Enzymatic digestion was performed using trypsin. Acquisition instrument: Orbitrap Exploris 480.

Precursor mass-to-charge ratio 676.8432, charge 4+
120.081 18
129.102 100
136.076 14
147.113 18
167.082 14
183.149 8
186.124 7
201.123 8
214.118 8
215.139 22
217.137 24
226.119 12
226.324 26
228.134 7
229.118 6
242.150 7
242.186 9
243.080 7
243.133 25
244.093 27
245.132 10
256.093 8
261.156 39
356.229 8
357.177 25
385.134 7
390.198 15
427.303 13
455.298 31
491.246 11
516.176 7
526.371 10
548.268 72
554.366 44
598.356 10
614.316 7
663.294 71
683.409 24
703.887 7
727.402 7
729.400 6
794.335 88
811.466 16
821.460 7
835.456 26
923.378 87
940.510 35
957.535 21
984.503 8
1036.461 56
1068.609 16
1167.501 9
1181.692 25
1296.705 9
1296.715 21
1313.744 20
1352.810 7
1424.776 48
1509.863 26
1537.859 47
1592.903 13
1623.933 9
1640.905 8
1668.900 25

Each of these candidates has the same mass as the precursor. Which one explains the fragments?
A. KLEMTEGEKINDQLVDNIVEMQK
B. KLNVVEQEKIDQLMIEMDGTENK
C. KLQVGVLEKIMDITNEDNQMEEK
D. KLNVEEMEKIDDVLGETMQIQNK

KLNVVEQEKIDQLMIEMDGTENK, labeled B. b and y ion matches: 2 for A, 23 for B, 2 for C and 5 for D.

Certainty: secure
Fragment matches: y1-H2O = 129.102 | y7 = 794.335 | y8 = 923.378 | y5 = 548.268 | y6 = 663.294 | y9 = 1036.461 | b12 = 1424.776 | b13 = 1537.859 | b5 = 554.366 | y2 = 261.156 | b8 = 940.510 | b4 = 455.298 | int. DQ = 244.093 | a13 = 1509.863 | b10 = 1181.692 | int. VEQ = 357.177 | b14 = 1668.900 | int. IE = 243.133 | b6 = 683.409 | int. LM-CO = 217.137 | int. IE-CO = 215.139 | b11 = 1296.715 | y1 = 147.113 | b7 = 811.466 | b9 = 1068.609 | y3 = 390.198 | a4 = 427.303 | y4 = 491.246 | int. LM = 245.132 | a5 = 526.371 | y10 = 1167.501 | b2 = 242.186 | int. NV = 214.118 | int. VE-CO = 201.123 | b3 = 356.229 | a14 = 1640.905 | int. NV-CO = 186.124 | int. QL = 242.150 | b12-H2O^2 = 703.887 | int. LN = 228.134 | int. VE = 229.118